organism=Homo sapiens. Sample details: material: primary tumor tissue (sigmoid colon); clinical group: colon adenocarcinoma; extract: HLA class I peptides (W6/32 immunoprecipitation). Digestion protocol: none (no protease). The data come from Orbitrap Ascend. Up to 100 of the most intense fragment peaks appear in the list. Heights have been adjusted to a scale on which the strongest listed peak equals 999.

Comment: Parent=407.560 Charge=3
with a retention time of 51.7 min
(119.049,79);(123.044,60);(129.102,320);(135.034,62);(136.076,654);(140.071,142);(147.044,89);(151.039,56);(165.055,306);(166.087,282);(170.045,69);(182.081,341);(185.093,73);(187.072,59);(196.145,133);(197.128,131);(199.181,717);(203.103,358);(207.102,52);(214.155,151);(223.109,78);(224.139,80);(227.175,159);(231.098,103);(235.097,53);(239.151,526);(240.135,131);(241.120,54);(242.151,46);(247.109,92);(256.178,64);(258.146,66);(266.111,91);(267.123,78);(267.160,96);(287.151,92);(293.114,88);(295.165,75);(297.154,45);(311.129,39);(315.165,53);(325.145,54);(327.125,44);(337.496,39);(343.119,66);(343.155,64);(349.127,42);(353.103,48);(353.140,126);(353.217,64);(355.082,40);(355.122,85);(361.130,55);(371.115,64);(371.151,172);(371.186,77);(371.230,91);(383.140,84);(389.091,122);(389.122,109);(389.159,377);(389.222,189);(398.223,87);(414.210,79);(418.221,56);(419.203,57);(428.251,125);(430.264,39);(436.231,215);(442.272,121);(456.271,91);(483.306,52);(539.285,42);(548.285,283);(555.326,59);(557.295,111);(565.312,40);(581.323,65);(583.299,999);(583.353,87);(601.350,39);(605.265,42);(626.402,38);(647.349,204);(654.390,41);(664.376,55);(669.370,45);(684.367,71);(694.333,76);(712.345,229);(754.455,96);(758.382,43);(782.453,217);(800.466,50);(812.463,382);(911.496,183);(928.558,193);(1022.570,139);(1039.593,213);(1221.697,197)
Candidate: KELGEVRVQY
Conf.: confident
Modifications: none
Chemical formula: C54H89N15O17
Theoretical neutral mass: 1219.6561 Da
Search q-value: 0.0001
Protein's organism: Homo sapiens
Observed mass: 1219.658 Da
Ions assigned:
136.076: imm. Y
182.081: y1
240.135: b2-H2O
241.120: b2-NH3
258.146: b2
293.114: y2-NH3
353.217: b3-H2O
371.230: b3
398.223: b7-NH3++
428.251: b4
456.271: b8++
483.306: int. VRVQ
539.285: b5-H2O
548.285: y4-NH3
557.295: b5
565.312: y4
647.349: y5-NH3
664.376: y5
812.463: b7
1022.570: b9-NH3
1039.593: b9